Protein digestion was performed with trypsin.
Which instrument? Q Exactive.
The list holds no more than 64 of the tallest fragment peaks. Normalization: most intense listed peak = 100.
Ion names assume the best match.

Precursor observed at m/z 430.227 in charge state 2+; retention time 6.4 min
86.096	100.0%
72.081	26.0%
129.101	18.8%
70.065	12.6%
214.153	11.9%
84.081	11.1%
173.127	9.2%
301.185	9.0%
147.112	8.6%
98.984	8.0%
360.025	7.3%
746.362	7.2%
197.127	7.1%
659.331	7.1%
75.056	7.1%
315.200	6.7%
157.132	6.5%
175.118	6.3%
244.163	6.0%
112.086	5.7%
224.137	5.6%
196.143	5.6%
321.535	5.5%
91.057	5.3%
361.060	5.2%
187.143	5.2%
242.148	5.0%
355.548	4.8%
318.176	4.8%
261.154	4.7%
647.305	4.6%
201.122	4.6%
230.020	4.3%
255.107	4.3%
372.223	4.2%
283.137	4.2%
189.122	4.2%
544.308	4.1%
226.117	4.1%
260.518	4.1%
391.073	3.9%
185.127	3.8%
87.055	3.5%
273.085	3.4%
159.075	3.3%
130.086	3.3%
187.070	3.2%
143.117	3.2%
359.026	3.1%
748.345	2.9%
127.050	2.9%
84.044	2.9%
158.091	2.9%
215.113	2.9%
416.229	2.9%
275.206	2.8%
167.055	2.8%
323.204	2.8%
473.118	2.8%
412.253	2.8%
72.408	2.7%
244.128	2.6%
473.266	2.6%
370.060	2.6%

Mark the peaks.
70.065 P immonium
84.081 K-17 immonium
86.096 L/I immonium
129.101 y1-18
130.086 y1-17
147.112 y1
173.127 a2
201.122 b2
226.117 int. AGP
244.128 int. ATA
244.163 y2
301.185 y3
372.223 y4
473.266 y5
544.308 y6
659.331 y7
746.362 y8

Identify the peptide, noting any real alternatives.
LSDATAGPK, firm

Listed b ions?
b2.

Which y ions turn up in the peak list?
y1, y2, y3, y4, y5, y6, y7 and y8.

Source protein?
Biopolymer transport protein ExbD (exbD, A0A0K2GGM3), residues 137 to 145.

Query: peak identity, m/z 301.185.
m/z 301.185 corresponds to y3, i.e. the last 3 residues (GPK), charge 1+.